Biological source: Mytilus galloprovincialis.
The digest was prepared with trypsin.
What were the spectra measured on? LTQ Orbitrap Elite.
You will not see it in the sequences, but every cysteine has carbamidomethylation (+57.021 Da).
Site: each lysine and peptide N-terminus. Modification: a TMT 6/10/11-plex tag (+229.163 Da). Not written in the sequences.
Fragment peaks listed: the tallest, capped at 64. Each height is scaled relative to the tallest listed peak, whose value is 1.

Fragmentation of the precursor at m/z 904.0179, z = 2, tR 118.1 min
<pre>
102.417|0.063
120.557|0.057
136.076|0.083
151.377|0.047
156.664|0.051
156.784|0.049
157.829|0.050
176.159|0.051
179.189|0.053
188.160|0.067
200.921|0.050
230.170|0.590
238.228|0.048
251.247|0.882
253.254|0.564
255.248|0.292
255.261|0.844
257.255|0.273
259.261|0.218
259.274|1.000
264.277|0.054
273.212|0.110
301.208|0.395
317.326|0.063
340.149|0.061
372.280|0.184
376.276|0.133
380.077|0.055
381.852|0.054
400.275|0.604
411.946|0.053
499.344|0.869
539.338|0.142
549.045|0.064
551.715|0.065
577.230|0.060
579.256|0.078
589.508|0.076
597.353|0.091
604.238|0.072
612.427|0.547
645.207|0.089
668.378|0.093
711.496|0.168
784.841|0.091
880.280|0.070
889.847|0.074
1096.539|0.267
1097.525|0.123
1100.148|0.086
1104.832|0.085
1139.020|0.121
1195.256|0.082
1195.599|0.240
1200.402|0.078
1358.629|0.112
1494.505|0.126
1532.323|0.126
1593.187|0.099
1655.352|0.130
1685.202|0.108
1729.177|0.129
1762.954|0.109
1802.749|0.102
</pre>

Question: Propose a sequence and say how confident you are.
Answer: AVVIVPSDEEYK (secure)

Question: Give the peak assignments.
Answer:
m/z 136.076: immonium Y
m/z 230.170: whole tag
m/z 273.212: a1
m/z 301.208: b1
m/z 372.280: a2
m/z 376.276: y1
m/z 400.275: b2
m/z 499.344: b3
m/z 539.338: y2
m/z 612.427: b4
m/z 668.378: y3
m/z 711.496: b5
m/z 1096.539: y7
m/z 1195.599: y8

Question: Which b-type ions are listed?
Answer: b1, b2, b3, b4 and b5.

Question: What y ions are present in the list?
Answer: y1, y2, y3, y7 and y8.

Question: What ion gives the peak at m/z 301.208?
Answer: The peak at m/z 301.208 belongs to b1, i.e. the first residue (A), charge 1+.

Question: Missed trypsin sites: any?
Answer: No site was missed.